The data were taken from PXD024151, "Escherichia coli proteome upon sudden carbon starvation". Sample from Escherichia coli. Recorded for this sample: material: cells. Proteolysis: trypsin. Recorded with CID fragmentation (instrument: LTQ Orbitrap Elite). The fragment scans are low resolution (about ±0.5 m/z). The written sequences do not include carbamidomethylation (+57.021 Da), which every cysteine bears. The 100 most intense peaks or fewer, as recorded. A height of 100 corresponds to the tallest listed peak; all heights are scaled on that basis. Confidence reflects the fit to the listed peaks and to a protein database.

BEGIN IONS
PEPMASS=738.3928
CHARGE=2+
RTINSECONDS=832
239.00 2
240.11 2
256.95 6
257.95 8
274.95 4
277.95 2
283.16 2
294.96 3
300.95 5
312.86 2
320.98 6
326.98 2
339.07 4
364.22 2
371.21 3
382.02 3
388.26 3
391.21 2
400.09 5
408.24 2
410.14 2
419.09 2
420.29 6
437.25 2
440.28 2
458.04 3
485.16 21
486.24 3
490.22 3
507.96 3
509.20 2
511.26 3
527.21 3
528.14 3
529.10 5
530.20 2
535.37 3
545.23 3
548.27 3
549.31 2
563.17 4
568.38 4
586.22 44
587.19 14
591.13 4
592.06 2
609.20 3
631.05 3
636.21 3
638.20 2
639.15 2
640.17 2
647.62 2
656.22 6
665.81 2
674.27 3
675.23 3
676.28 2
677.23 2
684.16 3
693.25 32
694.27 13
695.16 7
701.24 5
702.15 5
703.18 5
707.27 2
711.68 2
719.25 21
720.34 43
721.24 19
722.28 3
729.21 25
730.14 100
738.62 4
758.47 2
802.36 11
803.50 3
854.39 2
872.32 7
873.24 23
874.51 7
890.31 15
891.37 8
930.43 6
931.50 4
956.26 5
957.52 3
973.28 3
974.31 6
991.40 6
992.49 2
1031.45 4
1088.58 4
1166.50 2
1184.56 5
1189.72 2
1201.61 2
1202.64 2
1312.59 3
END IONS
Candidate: QSATGTKTDTPIQK (very strong, 99%)
Modified residues: none; Elemental formula: C61H106N18O24; Calculated mass: 1474.7627 Da; Mass error: +5.6 ppm; Explained intensity: 50%; Protein: Ferrichrome outer membrane transporter/phage receptor (fhuA, P06971); Species: Escherichia coli; Residues whose order the peaks leave open: Q1-G5, P11-I12, Q13-K14
Peak identities: 485.16 y4, 586.22 y5, 701.24 y6, 802.36 y7, 930.43 y8, 1031.45 y9, 674.27 b7, 890.31 b9, 991.40 b10, 1201.61 b12, 529.10 b6-NH3, 656.22 b7-H2O, 872.32 b9-H2O, 873.24 b9-NH3, 973.28 b10-H2O, 974.31 b10-NH3, 1184.56 b12-NH3, 1312.59 b13-NH3, 729.21 precursor-H2O 2+, 730.14 precursor-NH3 2+, 486.24 y4 M+1, 530.20 b6-NH3 M+1, 587.19 y5 M+1, 803.50 y7 M+1, 891.37 b9 M+1, 931.50 y8 M+1, 992.49 b10 M+1, 1202.64 b12 M+1